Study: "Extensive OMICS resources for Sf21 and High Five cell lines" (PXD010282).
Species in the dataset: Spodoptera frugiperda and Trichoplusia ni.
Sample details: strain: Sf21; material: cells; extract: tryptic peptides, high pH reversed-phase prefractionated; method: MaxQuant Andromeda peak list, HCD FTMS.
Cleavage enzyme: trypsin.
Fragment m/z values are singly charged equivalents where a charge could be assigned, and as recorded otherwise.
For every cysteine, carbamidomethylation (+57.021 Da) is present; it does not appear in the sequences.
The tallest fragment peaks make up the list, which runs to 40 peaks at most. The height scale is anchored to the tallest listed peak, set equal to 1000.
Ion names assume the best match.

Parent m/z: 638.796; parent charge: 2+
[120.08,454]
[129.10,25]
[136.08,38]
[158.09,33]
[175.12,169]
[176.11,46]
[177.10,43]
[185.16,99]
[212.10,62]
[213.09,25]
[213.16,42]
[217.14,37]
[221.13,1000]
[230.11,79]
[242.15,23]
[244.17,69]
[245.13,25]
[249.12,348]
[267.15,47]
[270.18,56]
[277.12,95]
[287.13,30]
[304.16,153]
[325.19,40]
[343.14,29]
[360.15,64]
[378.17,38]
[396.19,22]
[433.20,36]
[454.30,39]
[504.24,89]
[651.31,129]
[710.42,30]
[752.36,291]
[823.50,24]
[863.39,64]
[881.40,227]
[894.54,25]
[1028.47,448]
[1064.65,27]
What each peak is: y1 +R 175.12 | y2 +E 304.16 | y3 +E 433.20 | y4 +A 504.24 | y5 +F 651.31 | y6 +T 752.36 | y7 +E 881.40 | y8 +F 1028.47 | b2 +TF 249.12 | b3 +F 396.19 | y1-NH3 158.09 | y2-NH3 287.13 | y7-H2O 863.39 | a2 221.13 | FE internal 277.12 | FET-H2O internal 360.15 | FET internal 378.17 | immonium F 120.08
Putative peptide: TFFETFAEER - 0.99
Explained intensity: 80%
Bonds covered: 8 of 9
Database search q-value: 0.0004